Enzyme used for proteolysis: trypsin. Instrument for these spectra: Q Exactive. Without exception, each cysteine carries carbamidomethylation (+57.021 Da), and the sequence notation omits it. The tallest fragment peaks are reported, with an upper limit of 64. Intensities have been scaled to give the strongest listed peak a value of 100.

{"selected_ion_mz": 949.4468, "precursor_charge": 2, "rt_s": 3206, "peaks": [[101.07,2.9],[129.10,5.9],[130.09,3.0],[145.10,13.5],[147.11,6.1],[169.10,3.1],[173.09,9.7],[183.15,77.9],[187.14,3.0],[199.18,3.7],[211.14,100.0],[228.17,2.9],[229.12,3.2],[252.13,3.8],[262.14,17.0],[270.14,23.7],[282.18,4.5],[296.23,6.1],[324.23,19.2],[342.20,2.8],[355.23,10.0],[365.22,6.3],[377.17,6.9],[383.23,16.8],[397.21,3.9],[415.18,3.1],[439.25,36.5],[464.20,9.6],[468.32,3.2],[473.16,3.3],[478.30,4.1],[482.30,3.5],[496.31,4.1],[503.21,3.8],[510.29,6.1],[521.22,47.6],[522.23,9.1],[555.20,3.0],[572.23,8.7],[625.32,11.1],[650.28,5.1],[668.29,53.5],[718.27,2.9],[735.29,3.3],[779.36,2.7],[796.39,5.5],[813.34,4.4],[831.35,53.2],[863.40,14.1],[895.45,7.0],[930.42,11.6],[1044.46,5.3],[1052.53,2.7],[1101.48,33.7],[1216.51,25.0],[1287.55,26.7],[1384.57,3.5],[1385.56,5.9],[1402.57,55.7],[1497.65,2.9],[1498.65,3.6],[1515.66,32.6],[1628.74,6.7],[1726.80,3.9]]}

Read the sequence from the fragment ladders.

The 2+ precursor at m/z 949.4468 corresponds to a neutral mass of 1896.879 Da.

y ladder (C-terminus first), start = water + proton (19.018):
y1 147.11: +128.09 = K
y2 262.14: +115.03 = D
y3 377.17: +115.03 = D
y4 464.20: +87.03 = S
y5 521.22: +57.02 = G
y6 668.29: +147.07 = F
y7 831.35: +163.06 = Y
y8 930.42: +99.07 = V
y9 1044.46: +114.04 = N
y10 1101.48: +57.02 = G
y11 1216.51: +115.03 = D
y12 1287.55: +71.04 = A
y13 1402.57: +115.02 = D
y14 1515.66: +113.09 = L/I
y15 1628.74: +113.08 = L/I
From the final y ion to the whole peptide (MH+): 269.15 = a gap of unknown composition

b ions: N-terminus first, starting mass one proton (1.007):
b2 173.09: +172.08 = a mass that would fit A + T
b3 270.14: +97.05 = P
b4 383.23: +113.09 = L/I
b5 496.31: +113.08 = L/I

Partial sequence: <gap 172.08>PLLDADGNVYFGSDDK. Each L may be isoleucine.

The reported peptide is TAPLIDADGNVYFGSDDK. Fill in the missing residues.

172.08 Da is TA, whose residues add up to 172.085.
Its calculated mass is 1896.874 Da, and the precursor gives 1896.879.

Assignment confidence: 0.99
Interpreted peaks: 129.10 is y(1)-H2O; 130.09 is y(1)-NH3; 145.10 is a(2); 147.11 is y(1); 169.10 is internal AP; 173.09 is b(2); 183.15 is internal PL-CO; 211.14 is internal PL; 229.12 is internal ID; 252.13 is b(3)-H2O; 262.14 is y(2); 270.14 is b(3); 282.18 is internal APL; 324.23 is internal PLI; 342.20 is internal LID; 355.23 is a(4); 365.22 is b(4)-H2O; 377.17 is y(3); 383.23 is b(4); 415.18 is internal IDAD; 439.25 is internal PLID; 464.20 is y(4); 468.32 is a(5); 478.30 is b(5)-H2O; 496.31 is b(5); 503.21 is y(5)-H2O; 510.29 is internal PLIDA; 521.22 is y(5); 625.32 is internal PLIDAD; 650.28 is y(6)-H2O; 668.29 is y(6); 813.34 is y(7)-H2O; 831.35 is y(7); 863.40 is y(16) 2+; 930.42 is y(8); 1044.46 is y(9); 1101.48 is y(10); 1216.51 is y(11); 1287.55 is y(12); 1384.57 is y(13)-H2O; 1385.56 is y(13)-NH3; 1402.57 is y(13); 1497.65 is y(14)-H2O; 1498.65 is y(14)-H2O isotope; 1515.66 is y(14); 1628.74 is y(15)